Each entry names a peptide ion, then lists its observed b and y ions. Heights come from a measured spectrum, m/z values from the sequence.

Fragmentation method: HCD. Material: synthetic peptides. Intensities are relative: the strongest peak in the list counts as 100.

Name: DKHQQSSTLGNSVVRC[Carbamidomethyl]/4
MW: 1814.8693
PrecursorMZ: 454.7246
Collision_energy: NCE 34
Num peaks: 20
179.048 12 y1
217.613 3 y3++
244.129 2 b2
267.147 2 y4++
335.150 17 y2
362.672 1 b6++
381.188 2 b3
406.188 2 b7++
428.537 2 b12+++
434.218 100 y3
456.712 11 b8++
509.247 2 b4
513.254 4 b9++
533.286 16 y4
541.765 6 b10++
598.786 6 b11++
620.318 8 y5
637.305 2 b5
642.302 2 b12++
912.417 2 b8

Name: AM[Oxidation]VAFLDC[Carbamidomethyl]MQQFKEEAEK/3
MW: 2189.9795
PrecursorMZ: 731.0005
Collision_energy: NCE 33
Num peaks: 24
147.113 32 y1
219.080 100 b2
276.155 11 y2
318.148 40 b3
347.193 21 y3
389.185 7 b4
476.235 14 y4
605.278 22 y5
634.303 5 y10++
714.318 25 y11++
733.373 22 y6
764.365 3 b7
771.832 29 y12++
828.374 28 y13++
880.441 22 y7
901.908 33 y14++
937.427 22 y15++
986.961 15 y16++
1008.500 16 y8
1136.558 14 y9
1267.599 13 y10
1427.629 11 y11
1542.656 16 y12
1655.740 3 y13

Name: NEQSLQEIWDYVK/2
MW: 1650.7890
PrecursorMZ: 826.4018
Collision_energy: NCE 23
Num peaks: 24
147.113 23 y1
244.093 37 b2
246.181 14 y2
372.151 47 b3
409.245 21 y3
459.183 28 b4
524.271 42 y4
572.267 16 b5
700.326 14 b6
704.859 53 y11++
710.351 81 y5
769.380 7 y12++
823.435 40 y6
829.369 19 b7
942.453 23 b8
952.477 67 y7
1080.536 100 y8
1128.532 12 b9
1193.620 47 y9
1243.559 7 b10
1280.652 100 y10
1406.622 7 b11
1408.711 37 y11
1505.691 12 b12

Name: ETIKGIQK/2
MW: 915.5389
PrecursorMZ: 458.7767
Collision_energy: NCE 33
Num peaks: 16
147.113 100 y1
231.098 29 b2
275.171 28 y2
287.190 8 y5++
343.732 14 y6++
344.182 3 b3
388.255 6 y3
394.255 24 y7++
445.277 100 y4
472.277 6 b4
529.298 18 b5
573.372 100 y5
642.382 21 b6
686.456 52 y6
770.441 9 b7
787.504 10 y7